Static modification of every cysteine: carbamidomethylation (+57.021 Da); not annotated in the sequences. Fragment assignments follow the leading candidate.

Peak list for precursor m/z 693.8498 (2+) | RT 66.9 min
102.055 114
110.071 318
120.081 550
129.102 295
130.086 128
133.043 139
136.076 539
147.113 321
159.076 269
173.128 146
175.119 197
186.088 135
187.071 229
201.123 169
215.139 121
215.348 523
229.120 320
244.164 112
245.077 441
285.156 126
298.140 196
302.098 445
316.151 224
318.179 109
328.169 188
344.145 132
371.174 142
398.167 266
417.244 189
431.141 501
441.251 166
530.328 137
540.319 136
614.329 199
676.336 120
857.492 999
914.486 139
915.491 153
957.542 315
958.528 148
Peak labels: y1 +K = 147.113, y3 +GN = 318.179, y4 +V = 417.244, y5 +L = 530.328, y8 +PMV = 857.492, b2 +DA = 187.071, b3 +D = 302.098, b4 +E = 431.141, y1-H2O = 129.102, y1-NH3 = 130.086, a2 = 159.076, int VPM = 328.169, int DEV = 344.145, int PMVL = 441.251, int PMVLV = 540.319, imm E = 102.055
Ranking:
- DADEVPMVLVGNK, probability 99%
Mods: none | Elemental formula: C59H99N15O21S | Theoretical neutral mass: 1385.6861 Da | Precursor error: -0.7 ppm | Cleavages seen: 8 of 12 | Neutral mass: 1385.685 Da

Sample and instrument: Proteolysis: trypsin. These are HCD spectra acquired on Q Exactive HF-X.